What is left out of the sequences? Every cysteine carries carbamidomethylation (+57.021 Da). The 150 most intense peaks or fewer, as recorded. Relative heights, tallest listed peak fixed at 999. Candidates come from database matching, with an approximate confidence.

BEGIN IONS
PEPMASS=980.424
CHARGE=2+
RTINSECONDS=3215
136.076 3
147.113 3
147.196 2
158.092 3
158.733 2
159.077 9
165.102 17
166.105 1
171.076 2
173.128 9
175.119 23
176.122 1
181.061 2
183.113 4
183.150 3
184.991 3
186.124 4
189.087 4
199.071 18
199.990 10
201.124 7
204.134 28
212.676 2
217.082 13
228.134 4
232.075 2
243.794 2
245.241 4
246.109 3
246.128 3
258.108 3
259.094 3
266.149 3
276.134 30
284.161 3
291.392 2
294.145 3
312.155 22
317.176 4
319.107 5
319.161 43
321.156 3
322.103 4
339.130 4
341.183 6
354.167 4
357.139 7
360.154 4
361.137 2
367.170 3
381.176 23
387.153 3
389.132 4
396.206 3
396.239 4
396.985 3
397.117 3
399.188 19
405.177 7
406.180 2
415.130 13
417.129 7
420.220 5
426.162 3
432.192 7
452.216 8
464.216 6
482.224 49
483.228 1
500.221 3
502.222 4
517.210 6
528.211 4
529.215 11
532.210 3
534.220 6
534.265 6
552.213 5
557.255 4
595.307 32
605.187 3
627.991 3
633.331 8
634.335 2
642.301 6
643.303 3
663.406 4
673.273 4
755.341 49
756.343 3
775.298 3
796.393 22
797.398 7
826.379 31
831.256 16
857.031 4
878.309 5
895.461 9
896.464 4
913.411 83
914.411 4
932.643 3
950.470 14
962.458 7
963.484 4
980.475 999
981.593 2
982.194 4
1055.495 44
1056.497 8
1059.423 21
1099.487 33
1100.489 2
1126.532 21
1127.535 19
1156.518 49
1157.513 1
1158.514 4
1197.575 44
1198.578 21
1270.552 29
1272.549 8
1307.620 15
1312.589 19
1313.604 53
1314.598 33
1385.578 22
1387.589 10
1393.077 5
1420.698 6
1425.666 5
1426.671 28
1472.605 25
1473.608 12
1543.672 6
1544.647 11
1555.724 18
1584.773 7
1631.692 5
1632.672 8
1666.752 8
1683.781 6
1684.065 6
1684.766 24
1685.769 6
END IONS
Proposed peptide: ESISASDNGWSACLYDGK (99%)
Modifications: only the fixed ones
Elemental formula: C82H122N22O32S
Calculated monoisotopic mass: 1958.8316 Da
Fragment matches: y8 (913.411); y10 (1156.518); y6 (755.341); y4 (482.224); y3 (319.161); y9 (1099.487); y5 (595.307); y7 (826.379); y11 (1270.552); y2 (204.134); y13 (1472.605); y12 (1385.578); b3-H2O (312.155); b4-H2O (399.188); b2-H2O (199.071); b2 (217.082); y13 13C (1473.608); int SI-CO (173.128); int SA (159.077); int SI (201.124); int SACL (432.192); y4-H2O (464.216); int CLYD (552.213); int SAC (319.107); int SI-H2O (183.113); y8 13C (914.411); y2-H2O (186.124); a2 (189.087); b6-H2O (557.255); y6 13C (756.343); immonium Y (136.076); y1 (147.113); int SAS (246.109); int SASD (361.137); int AC (232.075); y9 13C (1100.489); y4 13C (483.228); y10 13C (1157.513)

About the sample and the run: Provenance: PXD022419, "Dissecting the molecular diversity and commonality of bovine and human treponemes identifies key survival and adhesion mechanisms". Sample details: organism: Treponema phagedenis; material: cell pellet. Proteins were digested with trypsin. Recorded on Q Exactive.